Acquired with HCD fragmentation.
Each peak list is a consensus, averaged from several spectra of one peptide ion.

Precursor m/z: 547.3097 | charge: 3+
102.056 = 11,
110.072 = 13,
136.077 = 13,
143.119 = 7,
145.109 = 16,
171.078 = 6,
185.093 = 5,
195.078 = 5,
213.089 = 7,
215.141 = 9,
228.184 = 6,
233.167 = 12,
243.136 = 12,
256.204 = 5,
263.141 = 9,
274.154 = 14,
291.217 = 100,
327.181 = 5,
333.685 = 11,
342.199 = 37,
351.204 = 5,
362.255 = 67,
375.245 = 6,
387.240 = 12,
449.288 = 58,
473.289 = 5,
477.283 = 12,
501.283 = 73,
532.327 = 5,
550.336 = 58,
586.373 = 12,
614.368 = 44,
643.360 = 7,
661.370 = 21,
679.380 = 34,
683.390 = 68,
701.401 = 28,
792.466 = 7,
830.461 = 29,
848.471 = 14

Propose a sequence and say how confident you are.
(itraq4)-ELNISFIETSAK(itraq4)
Match probability: 0.99

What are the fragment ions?
102.06 Imm-E; 145.11 intact tag; 215.14 internal IE-CO; 243.14 internal IE; 274.15 b1; 291.22 y1; 362.26 y2; 387.24 b2; 449.29 y3; 473.29 a3; 501.28 b3; 532.33 y4-H2O; 550.34 y4; 586.37 a4; 614.37 b4; 661.37 y5-H2O; 679.38 y5; 683.39 b5-H2O; 701.40 b5; 792.47 y6; 830.46 b6-H2O; 848.47 b6